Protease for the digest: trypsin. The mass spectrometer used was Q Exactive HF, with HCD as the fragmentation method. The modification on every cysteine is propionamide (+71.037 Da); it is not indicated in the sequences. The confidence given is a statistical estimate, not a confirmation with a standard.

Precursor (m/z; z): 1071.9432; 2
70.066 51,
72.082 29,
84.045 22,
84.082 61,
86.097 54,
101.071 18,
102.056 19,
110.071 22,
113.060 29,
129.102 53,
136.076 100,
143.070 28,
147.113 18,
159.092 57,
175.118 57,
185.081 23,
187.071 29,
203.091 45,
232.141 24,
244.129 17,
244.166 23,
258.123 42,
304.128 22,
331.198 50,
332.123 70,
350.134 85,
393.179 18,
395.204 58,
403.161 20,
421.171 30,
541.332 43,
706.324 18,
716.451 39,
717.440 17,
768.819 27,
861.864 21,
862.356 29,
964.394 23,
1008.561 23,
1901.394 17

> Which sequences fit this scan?
EGYAWAEDKEHCEEYGR - 99%

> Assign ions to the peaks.
136.076 (immonium Y); 350.134 (b3); 332.123 (b3-H2O); 84.082 (immonium K-NH3); 395.204 (y3); 175.118 (y1); 159.092 (immonium W); 258.123 (internal AW); 421.171 (b4); 187.071 (b2); 768.819 (y12++); 232.141 (y2); 964.394 (y7); 110.071 (immonium H); 84.045 (immonium E-H2O); 861.864 (y13++); 403.161 (b4-H2O); 102.056 (a1); 393.179 (a4); 244.129 (internal DK)

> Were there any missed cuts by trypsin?
1 missed: after K9.